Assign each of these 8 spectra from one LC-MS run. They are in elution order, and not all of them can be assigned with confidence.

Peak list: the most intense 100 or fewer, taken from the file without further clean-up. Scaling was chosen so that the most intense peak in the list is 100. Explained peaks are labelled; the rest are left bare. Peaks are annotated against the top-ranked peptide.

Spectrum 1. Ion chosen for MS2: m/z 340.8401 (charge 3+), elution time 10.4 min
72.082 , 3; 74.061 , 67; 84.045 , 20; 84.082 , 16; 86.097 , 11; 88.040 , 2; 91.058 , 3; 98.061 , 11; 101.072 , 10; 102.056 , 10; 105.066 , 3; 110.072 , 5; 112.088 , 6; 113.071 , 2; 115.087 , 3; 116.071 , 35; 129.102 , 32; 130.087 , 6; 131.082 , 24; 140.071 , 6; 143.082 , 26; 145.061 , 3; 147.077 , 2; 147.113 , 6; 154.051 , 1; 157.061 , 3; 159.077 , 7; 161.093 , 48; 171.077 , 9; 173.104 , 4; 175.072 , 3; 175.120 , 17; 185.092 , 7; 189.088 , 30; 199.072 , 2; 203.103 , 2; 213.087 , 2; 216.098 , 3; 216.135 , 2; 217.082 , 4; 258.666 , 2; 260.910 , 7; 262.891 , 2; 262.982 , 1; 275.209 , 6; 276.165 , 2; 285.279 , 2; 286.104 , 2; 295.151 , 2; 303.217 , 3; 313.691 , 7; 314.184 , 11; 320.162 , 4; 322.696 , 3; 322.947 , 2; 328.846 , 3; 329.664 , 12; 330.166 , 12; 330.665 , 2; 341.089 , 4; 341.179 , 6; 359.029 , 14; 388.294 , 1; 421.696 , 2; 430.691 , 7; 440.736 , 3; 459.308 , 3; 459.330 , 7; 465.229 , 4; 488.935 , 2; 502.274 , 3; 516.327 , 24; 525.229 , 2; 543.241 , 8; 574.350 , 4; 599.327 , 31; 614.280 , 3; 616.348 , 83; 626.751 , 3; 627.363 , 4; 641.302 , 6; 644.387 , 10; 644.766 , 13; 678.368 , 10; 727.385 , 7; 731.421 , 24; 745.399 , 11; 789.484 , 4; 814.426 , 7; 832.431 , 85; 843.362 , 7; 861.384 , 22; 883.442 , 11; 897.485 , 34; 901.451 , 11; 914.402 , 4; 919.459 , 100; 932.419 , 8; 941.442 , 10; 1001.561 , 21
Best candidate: unknown

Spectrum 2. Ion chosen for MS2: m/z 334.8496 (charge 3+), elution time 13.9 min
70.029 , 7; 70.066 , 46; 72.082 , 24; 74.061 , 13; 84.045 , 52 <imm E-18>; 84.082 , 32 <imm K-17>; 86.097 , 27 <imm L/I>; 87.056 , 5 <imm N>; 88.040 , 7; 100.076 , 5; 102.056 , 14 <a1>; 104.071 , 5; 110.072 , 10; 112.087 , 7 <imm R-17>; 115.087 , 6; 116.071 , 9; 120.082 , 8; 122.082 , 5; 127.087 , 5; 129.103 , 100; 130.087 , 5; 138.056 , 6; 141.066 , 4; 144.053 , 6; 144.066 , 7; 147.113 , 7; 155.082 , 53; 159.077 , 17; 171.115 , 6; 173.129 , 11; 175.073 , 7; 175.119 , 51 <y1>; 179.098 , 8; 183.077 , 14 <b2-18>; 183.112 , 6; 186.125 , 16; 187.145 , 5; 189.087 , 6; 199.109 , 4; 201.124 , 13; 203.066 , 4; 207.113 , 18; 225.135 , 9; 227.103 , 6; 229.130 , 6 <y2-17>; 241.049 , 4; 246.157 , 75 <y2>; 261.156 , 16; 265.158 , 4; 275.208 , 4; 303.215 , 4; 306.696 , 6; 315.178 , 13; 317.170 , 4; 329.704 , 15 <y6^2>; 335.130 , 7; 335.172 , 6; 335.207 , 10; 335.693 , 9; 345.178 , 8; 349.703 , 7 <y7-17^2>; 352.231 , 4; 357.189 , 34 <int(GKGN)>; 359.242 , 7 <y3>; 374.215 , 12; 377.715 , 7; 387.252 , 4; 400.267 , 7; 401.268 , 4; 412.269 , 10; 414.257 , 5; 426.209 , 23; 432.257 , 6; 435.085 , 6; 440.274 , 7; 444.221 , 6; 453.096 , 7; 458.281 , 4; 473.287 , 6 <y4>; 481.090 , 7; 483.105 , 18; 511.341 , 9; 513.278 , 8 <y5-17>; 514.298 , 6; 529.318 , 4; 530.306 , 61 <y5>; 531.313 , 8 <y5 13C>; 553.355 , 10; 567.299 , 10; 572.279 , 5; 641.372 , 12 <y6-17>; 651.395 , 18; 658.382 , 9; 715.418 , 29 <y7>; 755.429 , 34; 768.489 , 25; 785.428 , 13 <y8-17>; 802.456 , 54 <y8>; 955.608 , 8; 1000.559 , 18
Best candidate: EASGKGNLAR
Certainty: 99%
From protein: PAN2-PAN3 deadenylation complex catalytic subunit PAN2 (PAN2, Q504Q3)
Location: 602-611
Species: Homo sapiens
Residues whose order the peaks leave open: E1-A2

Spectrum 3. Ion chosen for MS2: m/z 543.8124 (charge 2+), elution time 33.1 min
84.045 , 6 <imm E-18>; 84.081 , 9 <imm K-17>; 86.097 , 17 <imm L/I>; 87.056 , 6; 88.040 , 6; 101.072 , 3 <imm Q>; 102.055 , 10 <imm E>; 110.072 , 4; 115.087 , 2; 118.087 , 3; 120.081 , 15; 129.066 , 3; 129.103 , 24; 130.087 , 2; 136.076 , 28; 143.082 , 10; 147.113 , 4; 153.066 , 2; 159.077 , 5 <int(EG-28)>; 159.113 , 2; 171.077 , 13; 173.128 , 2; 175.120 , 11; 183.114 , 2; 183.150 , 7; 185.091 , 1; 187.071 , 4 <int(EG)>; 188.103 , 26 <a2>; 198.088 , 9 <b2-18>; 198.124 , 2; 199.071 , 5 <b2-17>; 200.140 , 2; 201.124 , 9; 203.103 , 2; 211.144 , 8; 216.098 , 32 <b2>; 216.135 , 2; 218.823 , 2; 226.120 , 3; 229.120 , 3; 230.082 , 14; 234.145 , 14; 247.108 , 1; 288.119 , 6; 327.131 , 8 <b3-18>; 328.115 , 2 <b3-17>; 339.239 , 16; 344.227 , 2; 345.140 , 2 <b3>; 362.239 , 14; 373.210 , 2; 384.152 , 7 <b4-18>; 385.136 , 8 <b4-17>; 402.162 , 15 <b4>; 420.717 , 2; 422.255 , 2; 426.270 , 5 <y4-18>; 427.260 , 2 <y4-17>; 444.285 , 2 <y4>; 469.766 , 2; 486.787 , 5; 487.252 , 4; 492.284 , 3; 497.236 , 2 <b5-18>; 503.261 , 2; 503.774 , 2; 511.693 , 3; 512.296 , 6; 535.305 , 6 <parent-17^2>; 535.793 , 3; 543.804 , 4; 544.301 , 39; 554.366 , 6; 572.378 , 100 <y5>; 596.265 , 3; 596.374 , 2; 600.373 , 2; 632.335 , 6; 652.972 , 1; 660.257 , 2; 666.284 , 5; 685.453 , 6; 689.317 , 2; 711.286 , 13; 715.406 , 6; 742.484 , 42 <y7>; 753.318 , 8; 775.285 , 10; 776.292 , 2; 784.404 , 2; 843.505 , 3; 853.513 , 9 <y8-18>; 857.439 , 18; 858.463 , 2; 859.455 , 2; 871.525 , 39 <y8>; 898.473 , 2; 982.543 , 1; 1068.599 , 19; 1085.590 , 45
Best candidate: SQEGLKLQAL
Certainty: 85%
From protein: DNA-directed RNA polymerase, mitochondrial (POLRMT, O00411)
Location: 324-333
Species: Homo sapiens
Residues whose order the peaks leave open: S1-Q2, L7-L10

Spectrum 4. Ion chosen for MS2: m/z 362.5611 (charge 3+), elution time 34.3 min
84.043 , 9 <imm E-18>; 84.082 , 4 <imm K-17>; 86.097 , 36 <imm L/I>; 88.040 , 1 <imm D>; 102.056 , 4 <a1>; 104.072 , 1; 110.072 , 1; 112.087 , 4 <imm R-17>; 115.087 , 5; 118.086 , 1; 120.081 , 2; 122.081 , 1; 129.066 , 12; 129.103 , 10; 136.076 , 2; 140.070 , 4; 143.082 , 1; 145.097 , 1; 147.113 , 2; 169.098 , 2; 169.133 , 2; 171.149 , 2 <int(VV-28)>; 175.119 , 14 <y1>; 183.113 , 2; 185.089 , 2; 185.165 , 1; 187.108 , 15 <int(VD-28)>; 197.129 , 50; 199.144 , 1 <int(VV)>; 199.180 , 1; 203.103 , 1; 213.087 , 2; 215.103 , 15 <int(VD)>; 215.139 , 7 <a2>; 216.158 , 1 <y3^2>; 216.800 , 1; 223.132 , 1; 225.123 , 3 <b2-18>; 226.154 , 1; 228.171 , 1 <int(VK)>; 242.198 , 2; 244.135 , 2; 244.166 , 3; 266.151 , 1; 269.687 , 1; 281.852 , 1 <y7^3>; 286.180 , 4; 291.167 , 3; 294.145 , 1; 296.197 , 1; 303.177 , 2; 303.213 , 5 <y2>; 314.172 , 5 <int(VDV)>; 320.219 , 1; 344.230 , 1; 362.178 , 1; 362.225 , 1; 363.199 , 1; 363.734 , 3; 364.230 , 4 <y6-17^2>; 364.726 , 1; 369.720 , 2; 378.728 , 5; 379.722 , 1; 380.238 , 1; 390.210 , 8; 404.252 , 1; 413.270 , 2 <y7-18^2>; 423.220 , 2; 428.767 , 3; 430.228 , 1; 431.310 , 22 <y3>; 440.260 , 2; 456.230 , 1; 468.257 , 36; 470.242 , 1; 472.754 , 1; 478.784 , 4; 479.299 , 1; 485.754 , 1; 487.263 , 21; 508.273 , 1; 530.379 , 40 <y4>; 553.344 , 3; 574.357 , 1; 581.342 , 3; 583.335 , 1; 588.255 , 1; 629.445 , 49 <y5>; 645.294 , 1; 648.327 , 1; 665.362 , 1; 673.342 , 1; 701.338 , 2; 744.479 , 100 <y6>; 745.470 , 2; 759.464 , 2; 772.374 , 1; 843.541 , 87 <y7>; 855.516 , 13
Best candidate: EIVDVVKKR
Certainty: 95%
From protein: Phospholipid-transporting ATPase IB (ATP8A2, Q9NTI2)
Location: 803-811
Species: Homo sapiens
Residues whose order the peaks leave open: E1-I2

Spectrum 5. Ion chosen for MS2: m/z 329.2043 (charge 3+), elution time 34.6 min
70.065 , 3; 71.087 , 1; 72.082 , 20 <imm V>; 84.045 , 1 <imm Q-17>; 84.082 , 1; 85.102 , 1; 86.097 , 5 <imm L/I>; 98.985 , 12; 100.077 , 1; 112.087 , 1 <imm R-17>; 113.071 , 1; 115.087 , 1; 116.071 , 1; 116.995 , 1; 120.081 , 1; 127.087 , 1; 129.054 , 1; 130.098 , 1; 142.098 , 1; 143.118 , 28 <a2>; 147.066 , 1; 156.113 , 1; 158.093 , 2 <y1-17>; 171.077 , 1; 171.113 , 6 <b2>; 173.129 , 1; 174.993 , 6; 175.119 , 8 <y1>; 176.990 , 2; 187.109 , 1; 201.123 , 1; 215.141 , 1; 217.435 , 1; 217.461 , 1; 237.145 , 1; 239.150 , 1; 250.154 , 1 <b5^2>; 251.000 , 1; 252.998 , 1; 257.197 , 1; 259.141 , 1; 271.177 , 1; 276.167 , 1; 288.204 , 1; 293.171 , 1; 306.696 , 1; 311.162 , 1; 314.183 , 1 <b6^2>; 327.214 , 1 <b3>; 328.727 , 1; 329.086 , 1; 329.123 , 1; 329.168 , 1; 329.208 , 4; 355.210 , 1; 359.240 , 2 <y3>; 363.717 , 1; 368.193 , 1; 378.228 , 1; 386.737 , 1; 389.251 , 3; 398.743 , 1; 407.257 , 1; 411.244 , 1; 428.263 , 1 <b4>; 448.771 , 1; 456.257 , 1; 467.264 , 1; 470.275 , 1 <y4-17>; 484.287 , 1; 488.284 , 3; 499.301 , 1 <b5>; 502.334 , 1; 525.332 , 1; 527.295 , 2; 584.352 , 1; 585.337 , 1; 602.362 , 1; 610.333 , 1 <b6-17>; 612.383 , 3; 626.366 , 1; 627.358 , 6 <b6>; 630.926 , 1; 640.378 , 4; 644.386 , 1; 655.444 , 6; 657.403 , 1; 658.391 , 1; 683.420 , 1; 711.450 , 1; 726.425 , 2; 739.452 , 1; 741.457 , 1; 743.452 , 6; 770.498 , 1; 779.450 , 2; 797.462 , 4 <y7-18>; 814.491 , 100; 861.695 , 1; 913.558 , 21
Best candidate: VARTAQLAR
Certainty: 25%

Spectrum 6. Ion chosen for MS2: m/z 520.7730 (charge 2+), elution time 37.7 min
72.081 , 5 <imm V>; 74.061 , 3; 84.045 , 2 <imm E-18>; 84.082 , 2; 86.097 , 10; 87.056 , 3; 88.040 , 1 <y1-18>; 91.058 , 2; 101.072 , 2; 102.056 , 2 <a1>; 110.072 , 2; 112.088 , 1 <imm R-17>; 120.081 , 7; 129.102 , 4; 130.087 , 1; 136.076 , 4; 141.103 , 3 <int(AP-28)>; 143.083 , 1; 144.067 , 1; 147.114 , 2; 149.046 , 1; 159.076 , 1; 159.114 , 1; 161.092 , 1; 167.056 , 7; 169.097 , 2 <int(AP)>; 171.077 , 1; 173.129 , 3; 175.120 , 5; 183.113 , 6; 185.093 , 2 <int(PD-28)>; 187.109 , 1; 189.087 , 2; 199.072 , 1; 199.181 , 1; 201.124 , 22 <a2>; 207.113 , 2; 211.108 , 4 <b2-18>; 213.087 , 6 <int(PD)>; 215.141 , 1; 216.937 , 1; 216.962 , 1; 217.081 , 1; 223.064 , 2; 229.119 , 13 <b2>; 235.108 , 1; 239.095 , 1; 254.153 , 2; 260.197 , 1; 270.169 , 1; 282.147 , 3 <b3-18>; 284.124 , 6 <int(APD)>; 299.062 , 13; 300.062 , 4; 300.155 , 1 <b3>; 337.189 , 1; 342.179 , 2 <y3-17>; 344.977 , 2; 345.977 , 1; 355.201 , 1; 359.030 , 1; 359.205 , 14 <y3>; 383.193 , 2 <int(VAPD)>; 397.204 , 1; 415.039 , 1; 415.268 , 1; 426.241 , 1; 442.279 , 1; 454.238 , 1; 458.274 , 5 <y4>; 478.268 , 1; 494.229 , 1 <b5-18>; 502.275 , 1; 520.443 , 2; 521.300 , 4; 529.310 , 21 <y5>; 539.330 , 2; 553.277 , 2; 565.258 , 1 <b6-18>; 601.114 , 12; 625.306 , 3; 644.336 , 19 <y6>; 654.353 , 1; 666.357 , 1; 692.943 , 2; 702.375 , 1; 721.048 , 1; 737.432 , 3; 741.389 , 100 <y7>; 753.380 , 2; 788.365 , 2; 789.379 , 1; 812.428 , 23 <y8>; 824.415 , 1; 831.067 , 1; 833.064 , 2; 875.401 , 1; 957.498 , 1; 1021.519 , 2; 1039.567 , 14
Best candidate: EVAPDAVPRS
Certainty: 95%
From protein: Adenylate cyclase type 6 (ADCY6, O43306)
Location: 105-114
Species: Homo sapiens
Residues whose order the peaks leave open: E1-V2, P8-S10

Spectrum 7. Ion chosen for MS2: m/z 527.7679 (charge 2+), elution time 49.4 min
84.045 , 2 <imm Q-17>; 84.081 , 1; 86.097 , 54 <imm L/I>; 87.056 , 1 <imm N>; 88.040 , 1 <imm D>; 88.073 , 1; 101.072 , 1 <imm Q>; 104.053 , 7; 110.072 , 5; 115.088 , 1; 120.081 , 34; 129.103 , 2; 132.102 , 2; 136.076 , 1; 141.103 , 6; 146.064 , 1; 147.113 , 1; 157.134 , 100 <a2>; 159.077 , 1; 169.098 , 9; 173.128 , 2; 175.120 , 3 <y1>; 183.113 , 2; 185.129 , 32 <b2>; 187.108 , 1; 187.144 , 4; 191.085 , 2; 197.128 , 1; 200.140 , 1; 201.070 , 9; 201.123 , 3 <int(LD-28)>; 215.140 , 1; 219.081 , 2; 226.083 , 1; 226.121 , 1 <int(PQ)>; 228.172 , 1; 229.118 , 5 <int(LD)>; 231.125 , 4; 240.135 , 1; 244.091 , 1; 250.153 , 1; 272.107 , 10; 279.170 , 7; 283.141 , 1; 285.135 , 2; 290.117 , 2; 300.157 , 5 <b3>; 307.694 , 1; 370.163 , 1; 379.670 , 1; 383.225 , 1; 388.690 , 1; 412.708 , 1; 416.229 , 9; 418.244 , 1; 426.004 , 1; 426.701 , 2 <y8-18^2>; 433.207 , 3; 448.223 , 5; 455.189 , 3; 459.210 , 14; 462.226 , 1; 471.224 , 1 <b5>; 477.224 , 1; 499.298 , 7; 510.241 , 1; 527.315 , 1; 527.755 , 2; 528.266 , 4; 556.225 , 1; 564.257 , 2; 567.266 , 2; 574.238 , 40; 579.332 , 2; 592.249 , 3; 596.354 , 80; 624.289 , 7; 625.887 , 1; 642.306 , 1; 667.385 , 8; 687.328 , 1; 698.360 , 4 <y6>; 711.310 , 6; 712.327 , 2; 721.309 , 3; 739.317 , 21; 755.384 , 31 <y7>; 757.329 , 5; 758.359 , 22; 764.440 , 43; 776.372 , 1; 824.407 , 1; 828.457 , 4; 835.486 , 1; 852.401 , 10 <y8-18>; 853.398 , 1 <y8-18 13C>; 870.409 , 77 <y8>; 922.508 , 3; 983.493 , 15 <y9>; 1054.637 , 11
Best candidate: ALDGNSPPQR
Certainty: 80%

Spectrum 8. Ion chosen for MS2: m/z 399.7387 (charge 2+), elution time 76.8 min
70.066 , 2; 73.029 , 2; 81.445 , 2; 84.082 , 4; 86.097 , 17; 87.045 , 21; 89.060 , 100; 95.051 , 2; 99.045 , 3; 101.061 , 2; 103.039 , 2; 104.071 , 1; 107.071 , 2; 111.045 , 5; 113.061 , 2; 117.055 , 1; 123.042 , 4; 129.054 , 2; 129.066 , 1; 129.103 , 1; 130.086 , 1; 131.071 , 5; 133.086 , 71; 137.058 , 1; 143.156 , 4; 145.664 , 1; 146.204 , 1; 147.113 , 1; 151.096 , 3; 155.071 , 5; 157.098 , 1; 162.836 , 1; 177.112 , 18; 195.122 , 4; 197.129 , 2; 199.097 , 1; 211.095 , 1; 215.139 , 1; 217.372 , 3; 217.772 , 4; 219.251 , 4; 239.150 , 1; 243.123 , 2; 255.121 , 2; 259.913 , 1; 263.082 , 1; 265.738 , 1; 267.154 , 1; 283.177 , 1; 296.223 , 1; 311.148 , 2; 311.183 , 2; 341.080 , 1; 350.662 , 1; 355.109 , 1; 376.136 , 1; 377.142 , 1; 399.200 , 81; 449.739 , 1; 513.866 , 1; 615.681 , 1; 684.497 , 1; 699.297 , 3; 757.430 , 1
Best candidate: not identified

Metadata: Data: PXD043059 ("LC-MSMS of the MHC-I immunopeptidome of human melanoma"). Species: Homo sapiens. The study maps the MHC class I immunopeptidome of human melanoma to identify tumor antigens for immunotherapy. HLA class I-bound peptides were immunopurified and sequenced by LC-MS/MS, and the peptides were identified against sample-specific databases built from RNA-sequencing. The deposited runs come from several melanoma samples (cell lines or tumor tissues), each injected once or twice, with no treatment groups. Experimental condition: extract: MHC class I immunoprecipitated peptides. These are peptides measured without any protease digest. Tandem mass spectra were obtained on orbitrap.